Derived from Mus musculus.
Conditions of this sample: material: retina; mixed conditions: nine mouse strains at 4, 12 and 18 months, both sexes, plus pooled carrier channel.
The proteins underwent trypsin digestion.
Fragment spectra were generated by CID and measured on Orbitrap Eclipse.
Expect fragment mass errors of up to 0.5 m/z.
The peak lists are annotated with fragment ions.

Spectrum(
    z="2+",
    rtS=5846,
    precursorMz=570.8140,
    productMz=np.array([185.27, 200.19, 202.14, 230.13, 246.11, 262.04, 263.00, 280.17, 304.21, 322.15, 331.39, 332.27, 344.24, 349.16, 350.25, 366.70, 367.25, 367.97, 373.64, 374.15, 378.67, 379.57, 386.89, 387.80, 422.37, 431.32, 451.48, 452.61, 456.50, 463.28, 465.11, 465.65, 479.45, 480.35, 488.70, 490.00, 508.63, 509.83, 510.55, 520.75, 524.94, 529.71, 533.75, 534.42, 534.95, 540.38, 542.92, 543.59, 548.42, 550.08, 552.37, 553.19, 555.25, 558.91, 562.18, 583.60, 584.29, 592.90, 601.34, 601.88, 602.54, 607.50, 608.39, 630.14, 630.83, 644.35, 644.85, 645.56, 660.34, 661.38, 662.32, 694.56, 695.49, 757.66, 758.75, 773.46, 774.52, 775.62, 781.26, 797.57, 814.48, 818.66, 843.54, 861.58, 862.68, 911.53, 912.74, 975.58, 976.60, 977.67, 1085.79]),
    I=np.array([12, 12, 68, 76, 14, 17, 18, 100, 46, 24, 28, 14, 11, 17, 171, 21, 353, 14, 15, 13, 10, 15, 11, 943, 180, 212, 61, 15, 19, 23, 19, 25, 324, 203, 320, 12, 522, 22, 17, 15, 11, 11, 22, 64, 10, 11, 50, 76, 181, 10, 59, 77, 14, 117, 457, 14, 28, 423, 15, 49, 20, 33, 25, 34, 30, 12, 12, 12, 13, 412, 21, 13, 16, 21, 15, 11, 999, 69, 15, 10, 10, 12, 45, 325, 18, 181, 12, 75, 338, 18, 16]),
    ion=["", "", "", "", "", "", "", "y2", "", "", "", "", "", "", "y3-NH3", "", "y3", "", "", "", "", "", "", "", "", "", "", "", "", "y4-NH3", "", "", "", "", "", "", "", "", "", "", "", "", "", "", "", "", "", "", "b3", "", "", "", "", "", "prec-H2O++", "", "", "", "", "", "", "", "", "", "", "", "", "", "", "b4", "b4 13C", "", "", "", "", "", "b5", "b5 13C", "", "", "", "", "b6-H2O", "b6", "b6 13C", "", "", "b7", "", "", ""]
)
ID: [TMTpro]-GGELISNF
Confidence: 0.99
Modified residues: a TMTpro tag on the N-terminus
Formula: C45[13C]7H82N10[15N]2O16
Theoretical neutral mass: 1139.6147 Da
Matched intensity: 38%
From protein: Phosducin (Pdc, Q9QW08)
Position in protein: 192-199
Termini: one end was not made by the enzyme
Order not fixed by the main ion series: G1-E3